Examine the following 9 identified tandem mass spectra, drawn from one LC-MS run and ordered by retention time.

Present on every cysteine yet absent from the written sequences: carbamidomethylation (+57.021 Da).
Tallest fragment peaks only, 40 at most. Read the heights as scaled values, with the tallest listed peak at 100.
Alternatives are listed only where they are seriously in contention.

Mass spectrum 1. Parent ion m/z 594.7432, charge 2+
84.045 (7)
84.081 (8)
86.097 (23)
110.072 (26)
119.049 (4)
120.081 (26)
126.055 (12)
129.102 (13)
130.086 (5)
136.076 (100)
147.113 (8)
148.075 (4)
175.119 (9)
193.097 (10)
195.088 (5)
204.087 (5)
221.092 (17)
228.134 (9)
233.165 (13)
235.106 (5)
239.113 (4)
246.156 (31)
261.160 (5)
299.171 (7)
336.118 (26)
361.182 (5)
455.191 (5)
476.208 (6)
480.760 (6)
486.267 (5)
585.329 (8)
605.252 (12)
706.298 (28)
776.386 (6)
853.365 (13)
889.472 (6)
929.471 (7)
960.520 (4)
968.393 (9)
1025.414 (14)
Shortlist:
#1 YGDFTEDDAR [0.99]
Mods: none; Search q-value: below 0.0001
Assigned peaks:
- imm Y, 136.076
- y2, 246.156
- y6, 706.298
- b3, 336.118
- imm F, 120.081
- b2, 221.092
- y9, 1025.414
- y7, 853.365
- y5, 605.252
- a2, 193.097
- y1, 175.119
- y8, 968.393
- imm E-H2O, 84.045
- y4, 476.208
- y3, 361.182

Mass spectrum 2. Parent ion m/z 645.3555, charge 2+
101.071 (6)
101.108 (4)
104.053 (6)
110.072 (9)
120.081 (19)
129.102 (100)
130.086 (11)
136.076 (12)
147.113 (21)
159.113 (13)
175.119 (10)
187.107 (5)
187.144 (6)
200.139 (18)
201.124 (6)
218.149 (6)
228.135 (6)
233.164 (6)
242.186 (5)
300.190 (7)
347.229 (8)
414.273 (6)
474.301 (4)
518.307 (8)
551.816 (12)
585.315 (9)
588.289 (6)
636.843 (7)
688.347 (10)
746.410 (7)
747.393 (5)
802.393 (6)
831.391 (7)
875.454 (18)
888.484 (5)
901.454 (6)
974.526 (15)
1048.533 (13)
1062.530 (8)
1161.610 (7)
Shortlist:
#1 KLFVNPEDSLK [0.99]
Mods: none; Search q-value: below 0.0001
Assigned peaks:
- y1-H2O, 129.102
- y1, 147.113
- imm F, 120.081
- y9, 1048.533
- y1-NH3, 130.086
- y6, 688.347
- y3, 347.229
- y10, 1161.610
- p-NH3++, 636.843
- y7, 802.393
- y8, 901.454
- b2, 242.186
- a1, 101.108

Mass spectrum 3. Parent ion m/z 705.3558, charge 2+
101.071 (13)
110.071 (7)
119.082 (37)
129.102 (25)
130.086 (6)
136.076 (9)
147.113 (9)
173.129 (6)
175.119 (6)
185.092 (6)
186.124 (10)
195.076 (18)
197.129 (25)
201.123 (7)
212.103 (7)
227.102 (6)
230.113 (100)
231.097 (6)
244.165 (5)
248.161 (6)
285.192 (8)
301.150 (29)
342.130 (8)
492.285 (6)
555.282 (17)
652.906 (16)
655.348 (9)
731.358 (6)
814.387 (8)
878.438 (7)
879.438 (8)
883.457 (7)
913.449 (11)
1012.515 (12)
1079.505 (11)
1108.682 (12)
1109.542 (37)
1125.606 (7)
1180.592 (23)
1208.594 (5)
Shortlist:
#1 TQAPEDIYLMTK [0.99]
Mods: none; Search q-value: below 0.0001
Assigned peaks:
- b2, 230.113
- b3, 301.150
- y1-H2O, 129.102
- y10, 1180.592
- y9++, 555.282
- imm Q, 101.071
- y5, 655.348
- imm Y, 136.076
- y1, 147.113
- internal PED, 342.130
- y7, 883.457
- b2-H2O, 212.103
- internal PEDIYL, 731.358
- y4, 492.285
- internal PE, 227.102
- y1-NH3, 130.086
- y2, 248.161

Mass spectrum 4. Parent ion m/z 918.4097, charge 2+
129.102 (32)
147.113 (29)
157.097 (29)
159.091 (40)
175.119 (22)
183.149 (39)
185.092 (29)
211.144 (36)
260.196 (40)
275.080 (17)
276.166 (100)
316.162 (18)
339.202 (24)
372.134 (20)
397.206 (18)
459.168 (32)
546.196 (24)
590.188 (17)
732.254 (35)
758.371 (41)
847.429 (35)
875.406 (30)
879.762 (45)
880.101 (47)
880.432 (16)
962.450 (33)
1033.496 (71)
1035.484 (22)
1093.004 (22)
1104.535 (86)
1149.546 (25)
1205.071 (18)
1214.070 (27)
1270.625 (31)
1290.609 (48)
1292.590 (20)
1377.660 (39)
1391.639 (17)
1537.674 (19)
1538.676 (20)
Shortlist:
#1 GNSWVQENYPTYYSK [0.90]
Mods: none; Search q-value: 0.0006
Assigned peaks:
- y6, 758.371
- imm W, 159.091
- y1-H2O, 129.102
- y1, 147.113
- y8, 1035.484
- y10, 1292.590
- y3, 397.206
- y11, 1391.639

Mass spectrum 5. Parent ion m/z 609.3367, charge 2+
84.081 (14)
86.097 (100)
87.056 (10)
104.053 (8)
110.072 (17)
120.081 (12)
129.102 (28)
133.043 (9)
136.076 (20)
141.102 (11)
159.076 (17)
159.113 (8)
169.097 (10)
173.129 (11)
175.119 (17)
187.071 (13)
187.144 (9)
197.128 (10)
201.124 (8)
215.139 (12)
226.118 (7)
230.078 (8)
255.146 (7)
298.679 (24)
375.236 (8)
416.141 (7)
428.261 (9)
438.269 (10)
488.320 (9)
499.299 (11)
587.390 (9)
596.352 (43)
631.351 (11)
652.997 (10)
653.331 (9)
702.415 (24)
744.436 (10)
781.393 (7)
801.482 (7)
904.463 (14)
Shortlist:
#1 ITVCLTIQNR [0.99]
Mods: only the fixed ones; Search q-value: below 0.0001
Assigned peaks:
- imm L/I, 86.097
- y1, 175.119
- y7, 904.463
- b2, 215.139
- y5, 631.351
- y6, 744.436
- imm N, 87.056
- b2-H2O, 197.128
- a2, 187.144
- imm C(cam), 133.043

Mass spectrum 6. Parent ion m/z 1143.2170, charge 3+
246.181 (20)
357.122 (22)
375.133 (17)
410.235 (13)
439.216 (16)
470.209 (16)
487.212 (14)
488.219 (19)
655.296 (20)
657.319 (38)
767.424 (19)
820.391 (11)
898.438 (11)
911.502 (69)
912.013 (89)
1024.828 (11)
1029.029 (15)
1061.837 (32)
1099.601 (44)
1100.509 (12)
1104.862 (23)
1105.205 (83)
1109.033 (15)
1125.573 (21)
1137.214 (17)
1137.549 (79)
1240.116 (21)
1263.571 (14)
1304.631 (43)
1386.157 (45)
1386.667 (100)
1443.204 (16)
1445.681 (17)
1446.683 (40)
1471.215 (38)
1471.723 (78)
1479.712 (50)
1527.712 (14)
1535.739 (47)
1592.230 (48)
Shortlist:
#1 DGGKEGLYEYVCPTWQERPRPQIGSYDVK [0.90]
Mods: only the fixed ones; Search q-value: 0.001
Assigned peaks:
- y22++ isotope, 1386.667
- p-NH3+++, 1137.549
- y24++ isotope, 1471.723
- y25++, 1535.739
- y22++, 1386.157
- y21++, 1304.631
- y24++, 1471.215
- b7, 657.319
- y20++, 1240.116
- y2, 246.181
- p-H2O+++, 1137.214
- y18++, 1109.033
- y17++, 1029.029
- b5, 487.212
- b8, 820.391

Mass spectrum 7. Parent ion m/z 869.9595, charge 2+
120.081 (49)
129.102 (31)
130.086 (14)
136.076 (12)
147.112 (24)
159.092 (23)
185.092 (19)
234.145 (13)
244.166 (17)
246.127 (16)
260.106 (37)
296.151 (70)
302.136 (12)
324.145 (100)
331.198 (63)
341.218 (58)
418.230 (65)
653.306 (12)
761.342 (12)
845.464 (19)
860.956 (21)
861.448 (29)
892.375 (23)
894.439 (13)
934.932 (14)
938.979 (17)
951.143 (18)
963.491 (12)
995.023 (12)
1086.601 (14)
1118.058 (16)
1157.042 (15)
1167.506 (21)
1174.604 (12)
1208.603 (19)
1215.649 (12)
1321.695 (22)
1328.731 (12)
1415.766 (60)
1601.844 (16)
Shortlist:
#1 HWSLEQLSNLISPSK [0.99]
Mods: none; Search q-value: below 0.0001
Assigned peaks:
- b2, 324.145
- a2, 296.151
- y4, 418.230
- y3, 331.198
- y13, 1415.766
- internal NLI, 341.218
- y1-H2O, 129.102
- p-NH3++, 861.448
- y1, 147.112
- imm W, 159.092
- b11, 1321.695
- p-H2O++, 860.956
- b10, 1208.603
- internal SP, 185.092
- y8, 845.464
- y14, 1601.844
- y10, 1086.601
- y1-NH3, 130.086
- y2, 234.145
- b7, 894.439
- y11, 1215.649
- b5, 653.306
- y12, 1328.731

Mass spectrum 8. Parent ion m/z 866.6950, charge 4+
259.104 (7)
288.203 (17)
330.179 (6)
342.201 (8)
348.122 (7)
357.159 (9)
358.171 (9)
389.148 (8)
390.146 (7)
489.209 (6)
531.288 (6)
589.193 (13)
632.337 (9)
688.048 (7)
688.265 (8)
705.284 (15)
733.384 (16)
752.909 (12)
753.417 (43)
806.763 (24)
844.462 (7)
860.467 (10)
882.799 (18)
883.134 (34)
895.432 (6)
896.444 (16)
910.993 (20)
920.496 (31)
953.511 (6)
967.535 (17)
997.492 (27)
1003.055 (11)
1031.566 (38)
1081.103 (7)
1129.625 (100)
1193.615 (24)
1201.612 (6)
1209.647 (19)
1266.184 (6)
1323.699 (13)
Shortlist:
#1 SEMSGNVIDLCPVGALTSKPYAFVARPWELR [0.99]
Mods: only the fixed ones; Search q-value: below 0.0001
Assigned peaks:
- y20++, 1129.625
- y20+++, 753.417
- y18++, 1031.566
- y23+++ isotope, 883.134
- y24+++, 920.496
- y21+++, 806.763
- y15++, 910.993
- y21++, 1209.647
- y23+++, 882.799
- y16++, 967.535
- y2, 288.203
- b7, 705.284
- b6-NH3, 589.193
- y23++, 1323.699
- y12++, 752.909
- y17++, 1003.055
- y14++, 860.467
- internal SGNV, 358.171
- internal CPV, 357.159
- internal DLC, 389.148
- b7-NH3, 688.265
- internal IDL, 342.201
- b3, 348.122
- internal SGN, 259.104
- y22+++, 844.462
- y18+++, 688.048
- internal MSGN, 390.146
- y19++, 1081.103
- y22++, 1266.184
- y25+++, 953.511

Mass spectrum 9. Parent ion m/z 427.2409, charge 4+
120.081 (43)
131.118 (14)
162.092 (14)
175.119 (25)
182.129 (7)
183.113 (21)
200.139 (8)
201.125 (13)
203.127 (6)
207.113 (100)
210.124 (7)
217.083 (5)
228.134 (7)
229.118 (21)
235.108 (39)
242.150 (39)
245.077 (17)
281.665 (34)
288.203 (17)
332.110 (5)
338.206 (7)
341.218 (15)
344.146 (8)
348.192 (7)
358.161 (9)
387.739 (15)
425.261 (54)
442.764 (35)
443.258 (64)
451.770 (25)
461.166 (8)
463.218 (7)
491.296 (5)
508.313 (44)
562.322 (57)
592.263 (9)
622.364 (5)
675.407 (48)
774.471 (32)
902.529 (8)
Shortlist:
#1 SFLDEVLQVIHHLR [0.99]
Mods: none; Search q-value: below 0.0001
Assigned peaks:
- a2, 207.113
- y7-NH3++, 443.258
- y4, 562.322
- y3, 425.261
- y5, 675.407
- y8++, 508.313
- imm F, 120.081
- b2, 235.108
- internal LQ, 242.150
- y4++, 281.665
- y6, 774.471
- y1, 175.119
- y7++, 451.770
- internal LD, 229.118
- y2, 288.203
- internal DE, 245.077
- y6++, 387.739
- internal VLQ, 341.218
- internal LD-CO, 201.125
- b5, 592.263
- internal LDE, 358.161
- y7, 902.529
- internal QV-CO, 200.139
- internal DEV, 344.146
- b3, 348.192
- y5++, 338.206
- internal QV, 228.134
- b4, 463.218
- y10++, 622.364
- internal DE-CO, 217.083

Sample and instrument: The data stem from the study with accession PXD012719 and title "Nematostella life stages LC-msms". The biological material was derived from Nematostella vectensis. The protease here was trypsin. The mass spectrometer used was Q Exactive, with HCD as the fragmentation method.